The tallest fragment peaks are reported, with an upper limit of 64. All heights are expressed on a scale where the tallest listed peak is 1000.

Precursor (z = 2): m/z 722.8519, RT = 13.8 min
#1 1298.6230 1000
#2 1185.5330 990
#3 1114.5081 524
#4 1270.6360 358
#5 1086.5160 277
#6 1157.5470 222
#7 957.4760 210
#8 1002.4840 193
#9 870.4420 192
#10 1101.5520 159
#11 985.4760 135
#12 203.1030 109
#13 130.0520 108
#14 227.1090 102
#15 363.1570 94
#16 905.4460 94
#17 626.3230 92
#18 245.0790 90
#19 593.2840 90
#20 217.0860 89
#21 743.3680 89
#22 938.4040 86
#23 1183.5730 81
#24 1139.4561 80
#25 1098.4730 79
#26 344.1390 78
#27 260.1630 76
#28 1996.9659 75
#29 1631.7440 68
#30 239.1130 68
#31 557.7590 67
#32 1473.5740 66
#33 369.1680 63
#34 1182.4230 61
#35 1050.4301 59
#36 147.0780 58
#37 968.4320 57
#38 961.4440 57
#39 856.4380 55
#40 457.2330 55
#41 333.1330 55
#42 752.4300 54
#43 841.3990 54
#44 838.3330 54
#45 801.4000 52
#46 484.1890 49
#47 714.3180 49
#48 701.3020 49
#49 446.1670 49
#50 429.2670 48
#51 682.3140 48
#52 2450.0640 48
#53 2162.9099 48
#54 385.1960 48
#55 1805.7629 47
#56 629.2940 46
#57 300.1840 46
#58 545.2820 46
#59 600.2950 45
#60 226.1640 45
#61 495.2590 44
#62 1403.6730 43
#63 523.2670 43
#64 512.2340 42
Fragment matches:
m/z 147.08: y1+ +Q
m/z 260.16: y2+ +I
m/z 1002.48: y8+
m/z 1101.55: y9+ +V
m/z 245.08: b2+ +DE
m/z 344.14: b3+ +V
m/z 856.44: b7+
m/z 985.48: b8+ +E
m/z 1114.51: b9+ +E
m/z 557.76: b9++
m/z 1185.53: b10+ +A
m/z 593.28: b10++
m/z 1298.62: b11+ +I
m/z 130.05: y1-NH3+
m/z 701.30: y6-NH3+
m/z 1183.57: y10-NH3+
m/z 968.43: b8-NH3+
m/z 217.09: a2+
m/z 957.48: a8+
m/z 1086.52: a9+
m/z 1157.55: a10+
m/z 1270.64: a11+
m/z 714.32: precursor-NH3++
Likeliest peptide: DEVVQREEEAIQ - secure
Chemical formula: C59H97N17O25; Precursor error: +3.5 ppm; Explained intensity: 65%; Cleavages seen: 8 of 11; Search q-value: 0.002; Protein's organism: Homo sapiens

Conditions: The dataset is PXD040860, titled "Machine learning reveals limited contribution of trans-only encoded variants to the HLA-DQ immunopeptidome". The sample analysed here came from Homo sapiens. The experiment did not involve protease digestion of the sample. What were the spectra measured on? TripleTOF 5600.